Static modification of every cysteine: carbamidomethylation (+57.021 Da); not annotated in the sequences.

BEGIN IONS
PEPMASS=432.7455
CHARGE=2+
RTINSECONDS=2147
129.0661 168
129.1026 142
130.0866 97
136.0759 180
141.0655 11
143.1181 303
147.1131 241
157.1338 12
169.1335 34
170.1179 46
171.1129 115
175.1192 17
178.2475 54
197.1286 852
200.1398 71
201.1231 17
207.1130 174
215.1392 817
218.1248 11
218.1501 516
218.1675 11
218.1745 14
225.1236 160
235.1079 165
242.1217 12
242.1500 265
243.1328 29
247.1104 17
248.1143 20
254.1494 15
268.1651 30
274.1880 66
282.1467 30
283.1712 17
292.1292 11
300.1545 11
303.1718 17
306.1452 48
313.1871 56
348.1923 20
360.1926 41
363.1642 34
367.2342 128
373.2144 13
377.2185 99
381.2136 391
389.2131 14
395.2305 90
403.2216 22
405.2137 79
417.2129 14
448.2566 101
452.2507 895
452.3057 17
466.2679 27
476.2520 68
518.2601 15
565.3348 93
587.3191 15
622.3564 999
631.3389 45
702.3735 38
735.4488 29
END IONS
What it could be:
1. EIGLAYAK (very strong, 99%)
Mods: none
Calculated monoisotopic mass: 863.4753 Da
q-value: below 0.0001
Observed mass: 863.476 Da
Fragment annotation: [(129.1026, "y1-H2O"), (130.0866, "y1-NH3"), (136.0759, "imm(Y)"), (143.1181, "int IG-CO"), (147.1131, "y1"), (171.1129, "int IG"), (200.1398, "y2-H2O"), (201.1231, "y2-NH3"), (215.1392, "a2"), (218.1501, "y2"), (225.1236, "b2-H2O"), (242.1500, "int GLA"), (243.1328, "b2"), (282.1467, "b3-H2O"), (283.1712, "y5++"), (300.1545, "b3"), (303.1718, "y6-NH3++"), (306.1452, "int AYA"), (381.2136, "y3"), (395.2305, "b4-H2O"), (405.2137, "int GLAY"), (452.2507, "y4"), (466.2679, "b5-H2O"), (565.3348, "y5"), (622.3564, "y6")]
Probably co-isolated: YALEDVR, charge 2, m/z 433.22; its peaks: y1 175.1192, b2 235.1079, y2 274.1880, b3 348.1923, y3 389.2131, y4 518.2601, y5 631.3389, y6 702.3735

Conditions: The sample derives from Moorella thermoacetica ATCC 39073. Sample conditions: strain: ATCC 39073. The sample was digested using trypsin. MS instrument: Orbitrap Fusion Lumos | fragmentation: HCD.